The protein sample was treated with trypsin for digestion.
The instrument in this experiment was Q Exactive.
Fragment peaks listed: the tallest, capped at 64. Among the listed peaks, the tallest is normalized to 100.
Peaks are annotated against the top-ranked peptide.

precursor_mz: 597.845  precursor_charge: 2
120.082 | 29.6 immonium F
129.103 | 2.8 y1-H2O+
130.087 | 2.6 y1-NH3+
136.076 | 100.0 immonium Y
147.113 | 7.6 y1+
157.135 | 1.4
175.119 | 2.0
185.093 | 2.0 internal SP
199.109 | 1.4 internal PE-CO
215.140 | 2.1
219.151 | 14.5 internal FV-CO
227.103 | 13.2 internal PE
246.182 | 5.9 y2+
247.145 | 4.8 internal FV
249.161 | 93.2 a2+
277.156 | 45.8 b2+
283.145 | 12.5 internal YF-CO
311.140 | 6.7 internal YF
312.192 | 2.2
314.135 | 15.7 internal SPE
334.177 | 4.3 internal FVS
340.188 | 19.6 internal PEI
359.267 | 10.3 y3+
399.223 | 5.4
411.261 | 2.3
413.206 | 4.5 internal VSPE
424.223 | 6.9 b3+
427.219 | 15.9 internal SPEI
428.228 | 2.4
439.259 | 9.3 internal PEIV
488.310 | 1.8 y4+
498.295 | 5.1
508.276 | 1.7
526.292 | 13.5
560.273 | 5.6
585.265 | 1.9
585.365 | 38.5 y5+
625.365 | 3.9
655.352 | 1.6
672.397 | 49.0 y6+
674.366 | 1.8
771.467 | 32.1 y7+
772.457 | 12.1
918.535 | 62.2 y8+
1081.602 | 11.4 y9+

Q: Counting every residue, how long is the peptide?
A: A total of 10 residues.

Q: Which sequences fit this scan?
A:
1. IYFVSPEIVK [very high]

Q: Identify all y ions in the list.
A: y1, y2, y3, y4, y5, y6, y7, y8 and y9.

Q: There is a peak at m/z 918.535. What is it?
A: The peak at m/z 918.535 is the ion y8+, which here means the last 8 residues (FVSPEIVK), charge 1+.

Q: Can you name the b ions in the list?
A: b2 and b3.

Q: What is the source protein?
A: Aspartate carbamoyltransferase, chloroplastic (PYRB, P49077), residues 265 to 274; the same sequence is also encoded elsewhere (other genes: 2).